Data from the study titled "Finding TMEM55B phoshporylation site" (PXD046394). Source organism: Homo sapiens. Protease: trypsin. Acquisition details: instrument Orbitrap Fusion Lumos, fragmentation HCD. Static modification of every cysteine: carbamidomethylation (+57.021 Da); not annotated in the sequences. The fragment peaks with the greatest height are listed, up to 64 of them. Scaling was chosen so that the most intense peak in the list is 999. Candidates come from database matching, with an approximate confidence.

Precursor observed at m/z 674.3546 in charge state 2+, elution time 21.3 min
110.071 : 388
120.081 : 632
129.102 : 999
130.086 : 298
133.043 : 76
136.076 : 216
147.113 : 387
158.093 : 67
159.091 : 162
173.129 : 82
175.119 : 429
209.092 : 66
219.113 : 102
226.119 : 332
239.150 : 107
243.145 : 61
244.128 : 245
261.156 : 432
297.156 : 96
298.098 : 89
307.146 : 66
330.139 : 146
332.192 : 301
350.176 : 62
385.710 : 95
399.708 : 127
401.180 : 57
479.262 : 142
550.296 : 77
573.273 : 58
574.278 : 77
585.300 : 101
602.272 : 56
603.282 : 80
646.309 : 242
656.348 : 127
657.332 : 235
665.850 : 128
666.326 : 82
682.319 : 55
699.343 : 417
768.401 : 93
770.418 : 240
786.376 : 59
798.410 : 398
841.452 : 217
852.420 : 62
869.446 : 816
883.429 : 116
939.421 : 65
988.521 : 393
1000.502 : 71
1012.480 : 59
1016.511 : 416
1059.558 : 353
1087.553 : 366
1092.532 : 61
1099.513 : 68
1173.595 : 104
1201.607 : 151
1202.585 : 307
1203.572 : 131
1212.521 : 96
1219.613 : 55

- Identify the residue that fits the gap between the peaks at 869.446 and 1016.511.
  gap=147.065; residue=phenylalanine (F); residue mass=147.068

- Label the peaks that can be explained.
  147.113: y1 | 261.156: y2 | 332.192: y3 | 479.262: y4 | 550.296: y5 | 1092.532: y10 | 585.300: b5 | 699.343: b6 | 350.176: b6++ | 798.410: b7 | 399.708: b7++ | 869.446: b8 | 1016.511: b9 | 1087.553: b10 | 1201.607: b11 | 129.102: y1-H2O | 130.086: y1-NH3 | 243.145: y2-H2O | 244.128: y2-NH3 | 239.150: b2-NH3 | 682.319: b6-NH3 | 852.420: b8-NH3 | 770.418: a7 | 841.452: a8 | 988.521: a9 | 1059.558: a10 | 1173.595: a11 | 219.113: int(AF) | 120.081: immonium F

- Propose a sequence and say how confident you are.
  VREAENVAFANK
Conf.: 99%

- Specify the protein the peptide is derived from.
  E3 ubiquitin-protein ligase RNF213 (RNF213, Q63HN8), residues 2464 to 2475.